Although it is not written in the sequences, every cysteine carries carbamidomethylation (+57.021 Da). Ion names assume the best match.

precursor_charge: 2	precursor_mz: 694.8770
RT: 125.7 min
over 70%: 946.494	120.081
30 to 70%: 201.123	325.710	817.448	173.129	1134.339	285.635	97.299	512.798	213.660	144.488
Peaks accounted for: y7 = 946.49, b2 = 201.12, y6 = 817.45, a2 = 173.13
Top candidate: LSLEEETLWLR, 0.90
Mods: none | Share of listed intensity explained: 38% | Source protein: N-alpha-acetyltransferase 25, NatB auxiliary subunit (NAA25, Q14CX7) | Species: Homo sapiens | Stretches of unproven order: L1-S2, L3-E4, E6-R11

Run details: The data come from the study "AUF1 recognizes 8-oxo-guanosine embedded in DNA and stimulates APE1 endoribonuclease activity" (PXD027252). Sample from Homo sapiens. Protein cleavage by trypsin. Data were collected with HCD fragmentation on Q Exactive.